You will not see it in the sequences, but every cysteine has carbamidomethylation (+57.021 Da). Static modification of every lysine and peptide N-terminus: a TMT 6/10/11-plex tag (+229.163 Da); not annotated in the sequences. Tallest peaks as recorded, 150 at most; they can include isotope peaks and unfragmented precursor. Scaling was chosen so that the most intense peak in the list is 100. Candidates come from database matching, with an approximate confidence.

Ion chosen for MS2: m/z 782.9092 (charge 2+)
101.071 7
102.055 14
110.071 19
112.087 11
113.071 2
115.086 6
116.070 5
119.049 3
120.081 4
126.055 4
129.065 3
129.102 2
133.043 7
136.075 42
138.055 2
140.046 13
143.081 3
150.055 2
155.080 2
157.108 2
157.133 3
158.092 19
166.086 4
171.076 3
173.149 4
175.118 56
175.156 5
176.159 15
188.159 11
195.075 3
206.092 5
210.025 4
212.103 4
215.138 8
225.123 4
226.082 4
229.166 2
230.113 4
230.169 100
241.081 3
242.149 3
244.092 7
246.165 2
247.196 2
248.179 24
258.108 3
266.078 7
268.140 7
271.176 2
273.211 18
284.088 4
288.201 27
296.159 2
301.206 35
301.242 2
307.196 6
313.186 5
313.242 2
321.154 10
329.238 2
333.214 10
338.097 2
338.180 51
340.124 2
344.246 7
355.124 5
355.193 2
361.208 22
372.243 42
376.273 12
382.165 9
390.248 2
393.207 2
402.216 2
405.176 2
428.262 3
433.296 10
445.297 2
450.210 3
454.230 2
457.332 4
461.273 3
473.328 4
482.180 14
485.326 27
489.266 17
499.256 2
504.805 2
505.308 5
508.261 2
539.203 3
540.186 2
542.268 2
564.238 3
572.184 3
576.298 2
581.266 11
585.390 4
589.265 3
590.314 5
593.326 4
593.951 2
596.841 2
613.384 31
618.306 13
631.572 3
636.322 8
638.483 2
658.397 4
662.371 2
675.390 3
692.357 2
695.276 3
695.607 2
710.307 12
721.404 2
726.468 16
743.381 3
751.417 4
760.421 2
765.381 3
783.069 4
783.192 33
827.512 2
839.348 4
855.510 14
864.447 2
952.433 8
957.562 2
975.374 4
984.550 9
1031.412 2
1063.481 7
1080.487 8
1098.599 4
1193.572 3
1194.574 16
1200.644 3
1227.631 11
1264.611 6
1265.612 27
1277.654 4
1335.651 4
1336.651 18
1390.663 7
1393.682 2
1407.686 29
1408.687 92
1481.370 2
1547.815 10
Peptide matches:
1. AAIQLEENEYR: 99%
Modifications: only the fixed ones | Precursor mass error: -3.7 ppm | Cleavages seen: 10 of 10 | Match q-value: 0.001 | From protein: Myosin motor domain-containing protein (NEMVEDRAFT_v1g60683, A7RUF8) | Measured neutral mass: 1563.804 Da | Specificity: one end was not made by the enzyme | Residues whose order the peaks leave open: none
Ions assigned:
- 230.169: tag ion
- 175.118: y1
- 338.180: y2
- 136.075: imm Y
- 372.243: b2
- 301.206: b1
- 613.384: b4
- 485.326: b3
- 158.092: y1-NH3
- 273.211: a1
- 726.468: b5
- 855.510: b6
- 102.055: imm E
- 710.307: y5
- 1227.631: b9
- 581.266: y4
- 112.087: imm R-NH3
- 321.154: y2-NH3
- 984.550: b7
- 952.433: y7
- 1080.487: y8
- 344.246: a2
- 101.071: imm Q
- 1264.611: y10
- 313.186: internal-AIQ
- 585.390: a4
- 457.332: a3
- 1098.599: b8
- 839.348: y6
- 1193.572: y9
- 564.238: y4-NH3
- 827.512: a6
- 157.108: y1-H2O

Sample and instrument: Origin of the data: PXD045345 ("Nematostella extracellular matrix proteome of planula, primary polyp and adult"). Species of origin: Nematostella vectensis. Experimental condition: material: decellularized mesoglea (extracellular matrix). Cleaved with trypsin. The mass spectrometer was Q Exactive.